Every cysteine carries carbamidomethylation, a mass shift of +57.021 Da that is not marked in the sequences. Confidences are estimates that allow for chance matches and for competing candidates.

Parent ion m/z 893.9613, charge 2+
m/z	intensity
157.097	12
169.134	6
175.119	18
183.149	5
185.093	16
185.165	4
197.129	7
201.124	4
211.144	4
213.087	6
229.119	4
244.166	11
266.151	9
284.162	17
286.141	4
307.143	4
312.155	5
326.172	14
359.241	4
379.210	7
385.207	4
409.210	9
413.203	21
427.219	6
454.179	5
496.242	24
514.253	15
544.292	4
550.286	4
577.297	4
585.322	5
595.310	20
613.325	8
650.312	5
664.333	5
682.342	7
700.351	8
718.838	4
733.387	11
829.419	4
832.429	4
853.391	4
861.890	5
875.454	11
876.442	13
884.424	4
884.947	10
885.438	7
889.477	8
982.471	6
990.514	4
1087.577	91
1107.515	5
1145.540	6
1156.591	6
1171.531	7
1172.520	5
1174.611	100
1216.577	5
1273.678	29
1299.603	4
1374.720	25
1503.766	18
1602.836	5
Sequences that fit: {"SPVETVSPTGVSASEALR": "confident, 99%"}
Modified residues: none | Molecular formula: C75H127N21O29 | Monoisotopic mass: 1785.9109 Da | Precursor error: -1.6 ppm | Explained intensity: 74% | Backbone bonds with an ion: 11 of 17 | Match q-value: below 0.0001 | Protein's organism: Bombyx mori | Neutral mass: 1785.908 Da | Order taken from the database: S1-P2, G10-V11, S12-E15, A16-L17
Fragment matches: [(1174.611, "y12"), (1087.577, "y11"), (1273.678, "y13"), (1374.720, "y14"), (496.242, "b5-H2O"), (413.203, "b4"), (595.310, "b6-H2O"), (175.119, "y1"), (1503.766, "y15"), (284.162, "b3"), (185.093, "b2"), (514.253, "b5"), (326.172, "internal PVE"), (157.097, "a2"), (733.387, "y7"), (266.151, "b3-H2O"), (700.351, "b7"), (889.477, "y9"), (613.325, "b6"), (197.129, "internal PV"), (682.342, "b7-H2O"), (427.219, "internal PVET"), (169.134, "internal PV-CO"), (1156.591, "y12-H2O"), (1602.836, "y16"), (585.322, "a6"), (990.514, "y10"), (286.141, "internal SPT"), (385.207, "a4"), (201.124, "internal TV"), (544.292, "y11²⁺"), (359.241, "y3"), (229.119, "internal VE")]

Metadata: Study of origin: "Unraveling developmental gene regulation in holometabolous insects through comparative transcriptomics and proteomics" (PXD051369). Taxon: Bombyx mori. The sample: material: whole animal; time: pupa, day 3 post-pupation; stage: pupa. Protease: trypsin. Mass spectrometer: Orbitrap Exploris 480. Fragmentation method: HCD.